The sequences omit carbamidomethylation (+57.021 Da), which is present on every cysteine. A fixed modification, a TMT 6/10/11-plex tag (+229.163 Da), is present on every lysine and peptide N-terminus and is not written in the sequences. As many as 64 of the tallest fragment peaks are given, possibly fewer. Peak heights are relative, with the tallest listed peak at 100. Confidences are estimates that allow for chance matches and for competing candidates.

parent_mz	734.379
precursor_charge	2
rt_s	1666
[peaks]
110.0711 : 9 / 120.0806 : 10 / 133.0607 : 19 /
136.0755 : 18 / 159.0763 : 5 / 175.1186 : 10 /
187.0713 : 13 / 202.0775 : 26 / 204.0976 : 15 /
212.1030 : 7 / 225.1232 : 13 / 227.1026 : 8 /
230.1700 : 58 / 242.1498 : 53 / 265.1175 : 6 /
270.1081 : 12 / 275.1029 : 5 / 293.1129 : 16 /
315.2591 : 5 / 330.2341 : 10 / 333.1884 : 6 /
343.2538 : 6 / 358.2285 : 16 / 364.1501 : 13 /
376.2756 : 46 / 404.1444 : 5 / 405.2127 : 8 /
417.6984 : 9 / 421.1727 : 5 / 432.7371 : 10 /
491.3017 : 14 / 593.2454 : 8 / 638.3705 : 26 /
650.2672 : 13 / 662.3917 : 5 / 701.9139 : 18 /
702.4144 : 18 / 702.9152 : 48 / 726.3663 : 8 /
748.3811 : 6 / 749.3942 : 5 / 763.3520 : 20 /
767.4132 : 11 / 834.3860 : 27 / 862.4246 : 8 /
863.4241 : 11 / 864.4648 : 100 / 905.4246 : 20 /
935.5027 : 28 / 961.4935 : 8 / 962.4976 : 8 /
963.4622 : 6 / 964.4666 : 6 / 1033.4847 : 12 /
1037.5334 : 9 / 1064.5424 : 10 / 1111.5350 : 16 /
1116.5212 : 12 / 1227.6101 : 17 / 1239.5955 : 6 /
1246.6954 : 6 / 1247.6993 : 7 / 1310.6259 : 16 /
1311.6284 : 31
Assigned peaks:
175.1186  y1
963.4622  y9
358.2285  b1
748.3811  b5
862.4246  b6
961.4935  b7
330.2341  a1
120.0806  F immonium
230.1700  intact tag
962.4976  b7 iso1
964.4666  y9 iso1
Leading candidate: QFGGENVFQGR (prob. 90%)
Mods: only the fixed ones; Formula: C62[13C]4H99N18[15N]O19; Calculated mass: 1466.7469 Da; Share of listed intensity explained: 14%; Residues the ladder does not order: G3-E5, F8-G10

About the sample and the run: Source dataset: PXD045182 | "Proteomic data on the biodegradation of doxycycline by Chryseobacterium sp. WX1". Sample species: Chryseobacterium sp. P567. The sample: strain: WX1; material: cells; time: 24 h; medium: doxycycline degradation medium. The digestion used trypsin. Spectra were acquired by HCD fragmentation; the instrument was Orbitrap Exploris 480.